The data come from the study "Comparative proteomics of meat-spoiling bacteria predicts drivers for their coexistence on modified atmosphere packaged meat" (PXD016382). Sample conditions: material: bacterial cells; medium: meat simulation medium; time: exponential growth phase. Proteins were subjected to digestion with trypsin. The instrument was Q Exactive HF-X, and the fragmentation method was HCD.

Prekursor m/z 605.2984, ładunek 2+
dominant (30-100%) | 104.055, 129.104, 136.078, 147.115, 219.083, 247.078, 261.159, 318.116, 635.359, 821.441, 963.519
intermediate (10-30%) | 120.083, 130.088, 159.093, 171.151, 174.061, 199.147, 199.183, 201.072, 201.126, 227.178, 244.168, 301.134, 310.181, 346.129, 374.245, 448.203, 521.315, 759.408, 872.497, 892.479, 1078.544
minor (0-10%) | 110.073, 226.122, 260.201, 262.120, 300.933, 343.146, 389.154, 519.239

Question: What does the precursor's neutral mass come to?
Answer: 1208.582 Da. Working: subtract the proton mass 1.00728 from the m/z, then multiply by 2.

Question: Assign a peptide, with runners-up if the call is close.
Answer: MDAAWNFINK
Estimated confidence: almost certain

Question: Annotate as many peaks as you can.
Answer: {"y1": 147.115, "y2": 261.159, "y3": 374.245, "y4": 521.315, "y5": 635.359, "y6": 821.441, "y7": 892.479, "y8": 963.519, "y9": 1078.544, "b2": 247.078, "b3": 318.116, "b4": 389.154, "y1-H2O": 129.104, "y1-NH3": 130.088, "a2": 219.083, "int. NF": 262.120, "int. WN": 301.134, "int. WNF": 448.203, "int. AWNF": 519.239, "imm M": 104.055, "imm F": 120.083, "imm W": 159.093}